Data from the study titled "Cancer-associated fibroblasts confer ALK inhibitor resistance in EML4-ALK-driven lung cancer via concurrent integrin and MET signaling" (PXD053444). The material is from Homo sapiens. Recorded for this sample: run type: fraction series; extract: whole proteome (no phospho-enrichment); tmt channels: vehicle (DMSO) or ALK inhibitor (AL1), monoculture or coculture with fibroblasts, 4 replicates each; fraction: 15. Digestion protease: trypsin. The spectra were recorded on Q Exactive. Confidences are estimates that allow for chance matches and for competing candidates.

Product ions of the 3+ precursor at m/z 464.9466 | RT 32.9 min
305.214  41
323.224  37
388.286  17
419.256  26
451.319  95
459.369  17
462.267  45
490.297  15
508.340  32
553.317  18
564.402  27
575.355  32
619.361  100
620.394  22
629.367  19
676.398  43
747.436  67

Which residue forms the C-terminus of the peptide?
R, arginine.

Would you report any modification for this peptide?
Yes. On the peptide: a TMTpro tag on the N-terminus.

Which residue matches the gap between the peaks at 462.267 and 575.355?
Difference 113.088, in line with leucine or isoleucine (L/I) (residue mass 113.084).

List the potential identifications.
(+304.21)-NARATLSSIR
Estimated probability: 0.99

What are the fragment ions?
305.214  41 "intact tag"
323.224  37 "?"
388.286  17 "?"
419.256  26 "b_1"
451.319  95 "?"
459.369  17 "?"
462.267  45 "y_4"
490.297  15 "b_2"
508.340  32 "?"
553.317  18 "b_8²⁺"
564.402  27 "?"
575.355  32 "y_5"
619.361  100 "?"
620.394  22 "?"
629.367  19 "b_3-NH3"
676.398  43 "y_6"
747.436  67 "y_7"

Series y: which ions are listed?
y4, y5, y6 and y7.